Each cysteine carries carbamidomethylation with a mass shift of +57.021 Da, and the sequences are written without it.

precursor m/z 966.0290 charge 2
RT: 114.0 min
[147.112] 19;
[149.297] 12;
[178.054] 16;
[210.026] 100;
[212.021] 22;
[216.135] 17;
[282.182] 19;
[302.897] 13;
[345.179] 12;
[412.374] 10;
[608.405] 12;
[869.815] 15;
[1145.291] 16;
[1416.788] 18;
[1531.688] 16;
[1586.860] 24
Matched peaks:
| m/z | ion |
|---|---|
| 147.11 | y1 +K |
| 1416.79 | y12 |
| 1586.86 | y14 +GL |
| 216.14 | b2 +SK |
| 345.18 | b3 +E |
Plausible peptides: {"SKEGLMDDDVLLKQIVK": "90%"}
Monoisotopic mass: 1930.0445 Da
Precursor error: -0.6 ppm
Share of listed intensity explained: 27%
Bonds covered: 4 of 16
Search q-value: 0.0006
Taxon: Leishmania tarentolae

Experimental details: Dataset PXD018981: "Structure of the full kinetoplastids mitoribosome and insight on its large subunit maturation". Organisms in this study: Leishmania tarentolae and Trypanosoma cruzi cruzi. Digestion protease: trypsin. The fragmentation method was HCD, and the measurements were made on Q Exactive.